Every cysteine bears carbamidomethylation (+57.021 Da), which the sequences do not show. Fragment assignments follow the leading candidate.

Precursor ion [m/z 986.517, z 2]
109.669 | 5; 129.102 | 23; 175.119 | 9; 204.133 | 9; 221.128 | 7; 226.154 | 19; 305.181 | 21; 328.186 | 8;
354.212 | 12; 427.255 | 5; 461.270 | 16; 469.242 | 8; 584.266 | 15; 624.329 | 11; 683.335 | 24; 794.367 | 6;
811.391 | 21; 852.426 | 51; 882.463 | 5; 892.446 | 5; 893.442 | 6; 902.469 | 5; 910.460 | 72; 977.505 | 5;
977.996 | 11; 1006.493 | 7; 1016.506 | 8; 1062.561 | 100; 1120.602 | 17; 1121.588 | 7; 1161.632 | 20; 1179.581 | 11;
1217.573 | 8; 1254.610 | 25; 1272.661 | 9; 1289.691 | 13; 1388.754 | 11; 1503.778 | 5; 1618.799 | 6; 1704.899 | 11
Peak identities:
204.133,y2 +GK
305.181,y3 +T
461.270,y5 +GV
624.329,y6 +Y
852.426,y8 +PM
1062.561,y10 +PL
1161.632,y11 +V
1289.691,y12 +Q
1388.754,y13 +V
1503.778,y14 +D
1618.799,y15 +D
226.154,b2 +PK
354.212,b3 +Q
469.242,b4 +D
584.266,b5 +D
683.335,b6 +V
811.391,b7 +Q
910.460,b8 +V
1120.602,b10 +PL
129.102,y1-18
1272.661,y12-17
794.367,b7-17
892.446,b8-18
893.442,b8-17
882.463,a8
977.505,prec-18^2+
977.996,prec-17^2+
Shortlist:
- PKQDDVQVPLPMYGVTGK, probability 0.99
Modified residues: none | Formula: C88H142N22O27S | Theoretical neutral mass: 1971.0135 Da | Explained intensity: 82% | Neutral mass: 1971.019 Da

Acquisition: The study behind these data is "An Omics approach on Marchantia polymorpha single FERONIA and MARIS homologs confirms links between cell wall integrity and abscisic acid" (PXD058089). Derived from Marchantia polymorpha. Sample details: run type: fraction series; material: thallus with rhizoids; pooled conditions: Tak-1, Tak-2, Mpfer-1, Mpmri-1; extract: strong cation exchange fractionation; fraction: SCX fraction 6. The proteins were cleaved with trypsin. The mass spectrometer used was Q Exactive Plus, with HCD as the fragmentation method.